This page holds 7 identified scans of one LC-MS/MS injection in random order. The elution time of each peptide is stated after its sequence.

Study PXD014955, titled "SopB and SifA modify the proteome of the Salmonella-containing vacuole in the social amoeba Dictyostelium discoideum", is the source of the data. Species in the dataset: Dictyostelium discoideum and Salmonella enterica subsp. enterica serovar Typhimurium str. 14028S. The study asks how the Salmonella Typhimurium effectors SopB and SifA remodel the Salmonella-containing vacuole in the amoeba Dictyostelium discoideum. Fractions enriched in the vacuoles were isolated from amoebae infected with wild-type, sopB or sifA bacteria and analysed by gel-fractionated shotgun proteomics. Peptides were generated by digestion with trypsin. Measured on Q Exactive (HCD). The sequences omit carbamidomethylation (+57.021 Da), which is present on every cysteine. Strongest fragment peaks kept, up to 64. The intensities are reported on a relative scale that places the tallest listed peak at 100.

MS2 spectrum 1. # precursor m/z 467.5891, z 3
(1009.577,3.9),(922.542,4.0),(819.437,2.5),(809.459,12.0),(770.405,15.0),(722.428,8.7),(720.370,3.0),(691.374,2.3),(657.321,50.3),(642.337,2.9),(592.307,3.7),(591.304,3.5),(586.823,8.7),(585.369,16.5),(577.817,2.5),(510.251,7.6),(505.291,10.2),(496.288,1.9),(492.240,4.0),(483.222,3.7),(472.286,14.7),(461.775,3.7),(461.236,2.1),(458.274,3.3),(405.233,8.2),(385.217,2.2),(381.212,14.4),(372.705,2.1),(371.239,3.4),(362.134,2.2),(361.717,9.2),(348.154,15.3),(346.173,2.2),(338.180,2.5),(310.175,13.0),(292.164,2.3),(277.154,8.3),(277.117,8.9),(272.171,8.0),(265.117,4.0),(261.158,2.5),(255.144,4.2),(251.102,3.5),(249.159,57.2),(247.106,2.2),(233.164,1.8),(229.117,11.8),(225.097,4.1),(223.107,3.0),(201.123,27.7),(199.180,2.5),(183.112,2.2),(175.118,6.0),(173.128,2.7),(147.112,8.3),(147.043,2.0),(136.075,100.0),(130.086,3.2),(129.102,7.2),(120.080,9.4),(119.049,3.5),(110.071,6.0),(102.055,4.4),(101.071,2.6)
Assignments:
* 175.118 = y1 +R
* 272.171 = y2 +P
* 371.239 = y3 +V
* 472.286 = y4 +T
* 585.369 = y5 +L
* 722.428 = y6 +H
* 361.717 = y6^2+
* 809.459 = y7 +S
* 405.233 = y7^2+
* 922.542 = y8 +L
* 461.775 = y8^2+
* 1009.577 = y9 +S
* 505.291 = y9^2+
* 586.823 = y10^2+ +Y
* 229.117 = b2 +VE
* 255.144 = y2-17
* 496.288 = y9-18^2+
* 577.817 = y10-18^2+
* 642.337 = y11-18^2+
* 201.123 = a2
* 223.107 = internal YS-28
* 225.097 = internal SH
* 251.102 = internal YS
* 338.180 = internal LSH
* 102.055 = E immonium
* 110.071 = H immonium
* 136.075 = Y immonium
Best hit: VEYSLSHLTVPR (0.99)
Elution time: 12.4 minutes

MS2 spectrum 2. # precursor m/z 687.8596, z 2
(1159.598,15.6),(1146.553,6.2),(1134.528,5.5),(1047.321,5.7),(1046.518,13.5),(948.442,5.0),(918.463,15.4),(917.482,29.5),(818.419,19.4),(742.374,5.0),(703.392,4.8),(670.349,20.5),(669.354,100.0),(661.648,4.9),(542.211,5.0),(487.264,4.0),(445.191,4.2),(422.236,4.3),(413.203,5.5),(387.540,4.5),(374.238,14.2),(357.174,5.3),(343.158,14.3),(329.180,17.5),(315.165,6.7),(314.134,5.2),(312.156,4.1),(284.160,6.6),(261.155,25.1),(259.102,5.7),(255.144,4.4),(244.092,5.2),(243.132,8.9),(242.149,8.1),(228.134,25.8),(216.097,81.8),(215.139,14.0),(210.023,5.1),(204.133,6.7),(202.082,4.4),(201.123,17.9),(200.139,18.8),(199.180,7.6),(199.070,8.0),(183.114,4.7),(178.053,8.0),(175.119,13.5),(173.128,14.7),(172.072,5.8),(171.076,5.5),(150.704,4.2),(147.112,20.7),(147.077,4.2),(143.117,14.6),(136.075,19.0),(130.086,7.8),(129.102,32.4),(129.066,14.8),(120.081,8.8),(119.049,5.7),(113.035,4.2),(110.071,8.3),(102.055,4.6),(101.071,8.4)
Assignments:
* 147.112 = y1 +K
* 261.155 = y2 +N
* 374.238 = y3 +I
* 703.392 = y6 +DTL
* 818.419 = y7 +D
* 917.482 = y8 +V
* 1046.518 = y9 +E
* 1159.598 = y10 +L
* 216.097 = b2 +TN
* 329.180 = b3 +L
* 129.102 = y1-18
* 130.086 = y1-17
* 199.070 = b2-17
* 312.156 = b3-17
* 357.174 = internal NLE
* 445.191 = internal DDTL
* 102.055 = E immonium
Best hit: TNLEVDDTLINK (0.99)
Elution time: 12.8 minutes

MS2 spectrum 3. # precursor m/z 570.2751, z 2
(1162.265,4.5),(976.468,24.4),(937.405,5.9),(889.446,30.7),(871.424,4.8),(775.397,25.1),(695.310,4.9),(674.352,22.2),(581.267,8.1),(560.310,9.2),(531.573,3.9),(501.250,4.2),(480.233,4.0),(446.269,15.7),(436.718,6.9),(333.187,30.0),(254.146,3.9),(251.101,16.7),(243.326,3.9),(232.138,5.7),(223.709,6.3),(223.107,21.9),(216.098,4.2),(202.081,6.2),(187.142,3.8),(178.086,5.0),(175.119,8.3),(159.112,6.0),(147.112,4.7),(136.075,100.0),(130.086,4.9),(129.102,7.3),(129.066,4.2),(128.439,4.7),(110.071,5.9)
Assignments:
* 175.119 = y1 +R
* 232.138 = y2 +G
* 333.187 = y3 +T
* 446.269 = y4 +I
* 560.310 = y5 +N
* 674.352 = y6 +N
* 775.397 = y7 +T
* 889.446 = y8 +N
* 976.468 = y9 +S
* 251.101 = b2 +YS
* 871.424 = y8-18
* 436.718 = y8-17^2+
* 480.233 = y9-17^2+
* 223.107 = a2
* 202.081 = internal SN
* 216.098 = internal NT
* 136.075 = Y immonium
Best hit: YSNTNNITGR (0.99)
Elution time: 5.7 minutes

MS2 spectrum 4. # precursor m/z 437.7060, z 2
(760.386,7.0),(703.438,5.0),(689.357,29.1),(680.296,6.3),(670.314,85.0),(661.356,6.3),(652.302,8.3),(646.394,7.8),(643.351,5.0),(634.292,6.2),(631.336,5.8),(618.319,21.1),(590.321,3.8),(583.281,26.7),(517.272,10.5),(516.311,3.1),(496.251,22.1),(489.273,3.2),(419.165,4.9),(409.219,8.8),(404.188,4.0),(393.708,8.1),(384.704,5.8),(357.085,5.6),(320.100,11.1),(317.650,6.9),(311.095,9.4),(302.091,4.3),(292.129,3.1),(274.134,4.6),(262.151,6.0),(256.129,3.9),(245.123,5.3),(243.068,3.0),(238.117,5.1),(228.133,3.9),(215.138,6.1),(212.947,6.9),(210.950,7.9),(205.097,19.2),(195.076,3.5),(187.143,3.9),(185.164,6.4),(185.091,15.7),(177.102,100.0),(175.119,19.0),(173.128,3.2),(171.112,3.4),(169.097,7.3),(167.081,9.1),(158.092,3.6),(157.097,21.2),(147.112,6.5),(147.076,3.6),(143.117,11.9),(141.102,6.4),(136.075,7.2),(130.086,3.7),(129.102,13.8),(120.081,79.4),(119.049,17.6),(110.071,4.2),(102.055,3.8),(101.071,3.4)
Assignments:
* 175.119 = y1 +R
* 262.151 = y2 +S
* 409.219 = y3 +F
* 496.251 = y4 +S
* 583.281 = y5 +S
* 670.314 = y6 +S
* 205.097 = b2 +GF
* 292.129 = b3 +S
* 158.092 = y1-17
* 245.123 = y2-17
* 652.302 = y6-18
* 177.102 = a2
* 120.081 = F immonium
Best hit: GFSSSFSR (0.99)
Elution time: 8.5 minutes

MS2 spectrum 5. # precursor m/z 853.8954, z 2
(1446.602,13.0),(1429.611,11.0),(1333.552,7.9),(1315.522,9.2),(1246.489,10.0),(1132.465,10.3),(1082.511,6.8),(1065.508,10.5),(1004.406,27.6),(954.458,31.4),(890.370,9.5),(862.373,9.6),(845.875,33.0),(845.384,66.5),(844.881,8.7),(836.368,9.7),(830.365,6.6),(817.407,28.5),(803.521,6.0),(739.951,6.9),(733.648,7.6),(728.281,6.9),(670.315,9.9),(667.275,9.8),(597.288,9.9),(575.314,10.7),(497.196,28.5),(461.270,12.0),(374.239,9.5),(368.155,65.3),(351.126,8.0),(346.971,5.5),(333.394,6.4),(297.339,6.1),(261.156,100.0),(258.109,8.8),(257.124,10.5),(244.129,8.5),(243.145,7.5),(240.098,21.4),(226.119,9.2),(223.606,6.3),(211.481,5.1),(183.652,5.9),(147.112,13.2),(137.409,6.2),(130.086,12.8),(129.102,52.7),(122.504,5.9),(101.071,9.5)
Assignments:
* 147.112 = y1 +K
* 261.156 = y2 +N
* 374.239 = y3 +I
* 461.270 = y4 +S
* 575.314 = y5 +N
* 817.407 = y7 +NQ
* 954.458 = y8 +H
* 670.315 = y11^2+ +EQQ
* 240.098 = b2 +[-17.0265]-QQ
* 368.155 = b3 +Q
* 497.196 = b4 +E
* 890.370 = b7 +QQH
* 1004.406 = b8 +N
* 1132.465 = b9 +Q
* 1333.552 = b11 +NS
* 667.275 = b11^2+
* 129.102 = y1-18
* 130.086 = y1-17
* 243.145 = y2-18
* 244.129 = y2-17
* 1065.508 = y9-17
* 597.288 = y10-17^2+
* 351.126 = b3-17
* 1315.522 = b11-18
* 1429.611 = b12-17
* 862.373 = a7
* 844.881 = precursor-18^2+
* 845.384 = precursor-17^2+
* 257.124 = internal QQ
* 258.109 = internal QE
* 101.071 = Q immonium
Best hit: [-17.0265]-QQQEQQHNQNSINK (0.99)
Elution time: 4.9 minutes

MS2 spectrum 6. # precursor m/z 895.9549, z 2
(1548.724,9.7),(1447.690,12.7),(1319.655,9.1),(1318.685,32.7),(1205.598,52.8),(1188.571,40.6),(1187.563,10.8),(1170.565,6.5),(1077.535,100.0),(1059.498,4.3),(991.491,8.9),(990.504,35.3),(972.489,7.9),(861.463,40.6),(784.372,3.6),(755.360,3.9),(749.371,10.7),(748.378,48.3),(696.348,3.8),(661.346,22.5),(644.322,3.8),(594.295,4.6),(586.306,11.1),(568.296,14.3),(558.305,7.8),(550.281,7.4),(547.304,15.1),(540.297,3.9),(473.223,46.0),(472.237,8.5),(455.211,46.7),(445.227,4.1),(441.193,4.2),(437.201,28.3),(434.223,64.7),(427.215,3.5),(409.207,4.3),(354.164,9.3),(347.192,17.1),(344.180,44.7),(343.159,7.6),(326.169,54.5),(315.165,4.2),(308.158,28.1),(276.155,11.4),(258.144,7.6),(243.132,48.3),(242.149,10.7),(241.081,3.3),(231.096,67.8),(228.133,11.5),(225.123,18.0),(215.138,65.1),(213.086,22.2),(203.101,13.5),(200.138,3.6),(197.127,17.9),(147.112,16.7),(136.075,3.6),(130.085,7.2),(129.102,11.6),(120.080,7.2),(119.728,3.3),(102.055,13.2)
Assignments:
* 147.112 = y1 +K
* 276.155 = y2 +E
* 347.192 = y3 +A
* 434.223 = y4 +S
* 547.304 = y5 +I
* 661.346 = y6 +N
* 748.378 = y7 +S
* 861.463 = y8 +L
* 990.504 = y9 +E
* 1077.535 = y10 +S
* 1205.598 = y11 +Q
* 1318.685 = y12 +L
* 243.132 = b2 +EI
* 344.180 = b3 +T
* 473.223 = b4 +E
* 586.306 = b5 +L
* 129.102 = y1-18
* 130.085 = y1-17
* 258.144 = y2-18
* 644.322 = y6-17
* 972.489 = y9-18
* 1188.571 = y11-17
* 594.295 = y11-18^2+
* 225.123 = b2-18
* 326.169 = b3-18
* 455.211 = b4-18
* 568.296 = b5-18
* 696.348 = b6-18
* 784.372 = b7-17
* 102.055 = a1
* 215.138 = a2
* 445.227 = a4
* 200.138 = internal NI-28
* 203.101 = internal TE-28
* 213.086 = internal TE-18
* 228.133 = internal NI
* 231.096 = internal TE
* 242.149 = internal LQ
* 315.165 = internal LSN
* 472.237 = internal TELQ
Best hit: EITELQSELSNISAEK (0.99)
Elution time: 16.8 minutes

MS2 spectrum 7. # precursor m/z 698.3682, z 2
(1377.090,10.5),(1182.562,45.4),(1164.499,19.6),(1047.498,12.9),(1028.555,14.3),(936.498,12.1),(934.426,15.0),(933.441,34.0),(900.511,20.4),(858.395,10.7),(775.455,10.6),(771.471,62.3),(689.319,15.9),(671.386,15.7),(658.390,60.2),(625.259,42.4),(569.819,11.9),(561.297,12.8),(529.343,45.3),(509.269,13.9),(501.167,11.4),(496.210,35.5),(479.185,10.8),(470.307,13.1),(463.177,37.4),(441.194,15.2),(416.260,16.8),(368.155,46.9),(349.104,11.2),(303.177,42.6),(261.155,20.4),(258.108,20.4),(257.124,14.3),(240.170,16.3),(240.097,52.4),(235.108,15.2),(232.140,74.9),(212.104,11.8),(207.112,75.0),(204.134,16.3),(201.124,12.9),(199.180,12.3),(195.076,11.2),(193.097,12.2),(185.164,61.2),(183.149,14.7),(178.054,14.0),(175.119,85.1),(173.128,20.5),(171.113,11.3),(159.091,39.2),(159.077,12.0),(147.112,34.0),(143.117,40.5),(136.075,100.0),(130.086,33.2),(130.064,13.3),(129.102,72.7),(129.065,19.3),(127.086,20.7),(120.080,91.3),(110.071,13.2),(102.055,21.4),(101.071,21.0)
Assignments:
* 175.119 = y1 +R
* 303.177 = y2 +Q
* 416.260 = y3 +L
* 529.343 = y4 +L
* 658.390 = y5 +E
* 771.471 = y6 +I
* 900.511 = y7 +E
* 240.097 = b2 +[-17.0265]-QQ
* 368.155 = b3 +Q
* 496.210 = b4 +Q
* 625.259 = b5 +E
* 569.819 = y9-18^2+
* 479.185 = b4-17
* 212.104 = a2
* 101.071 = Q immonium
* 102.055 = E immonium
Best hit: [-17.0265]-QQQQEIELLQR (0.99)
Elution time: 15.7 minutes